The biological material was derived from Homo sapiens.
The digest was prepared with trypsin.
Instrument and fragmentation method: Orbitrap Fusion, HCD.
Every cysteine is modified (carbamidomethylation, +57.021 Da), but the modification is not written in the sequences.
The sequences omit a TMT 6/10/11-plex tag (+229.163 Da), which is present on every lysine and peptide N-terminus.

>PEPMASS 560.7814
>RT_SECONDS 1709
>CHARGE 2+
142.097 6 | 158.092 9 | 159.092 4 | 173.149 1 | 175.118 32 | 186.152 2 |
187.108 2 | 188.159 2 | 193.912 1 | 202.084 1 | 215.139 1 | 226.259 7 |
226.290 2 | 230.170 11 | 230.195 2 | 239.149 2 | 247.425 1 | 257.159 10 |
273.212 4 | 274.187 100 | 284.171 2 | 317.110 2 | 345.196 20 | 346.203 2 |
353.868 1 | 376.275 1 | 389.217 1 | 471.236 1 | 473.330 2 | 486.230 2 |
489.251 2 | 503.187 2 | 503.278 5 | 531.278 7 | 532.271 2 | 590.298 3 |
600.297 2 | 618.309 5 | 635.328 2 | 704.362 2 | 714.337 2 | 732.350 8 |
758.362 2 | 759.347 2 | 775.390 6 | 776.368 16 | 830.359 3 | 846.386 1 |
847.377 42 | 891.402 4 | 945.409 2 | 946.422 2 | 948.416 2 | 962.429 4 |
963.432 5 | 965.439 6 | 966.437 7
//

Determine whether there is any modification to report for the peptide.
No modifications to list.

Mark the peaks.
y1 at 175.12; y2 at 274.19; y3 at 389.22; y6 at 776.37; b1 at 345.20; b2 at 531.28; b3 at 618.31; b4 at 732.35; b5 at 847.38; y1-NH3 at 158.09; y2-NH3 at 257.16; y4-NH3 at 486.23; y6-H2O at 758.36; y6-NH3 at 759.35; b3-H2O at 600.30; b4-H2O at 714.34; b5-NH3 at 830.36; a2 at 503.28; internal SN at 202.08; internal SND at 317.11; internal WSND at 503.19; W immonium at 159.09; intact tag at 230.17

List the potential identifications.
DWSNDVR
Match probability: 99%

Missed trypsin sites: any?
None.

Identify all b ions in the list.
b1, b2, b3, b4 and b5.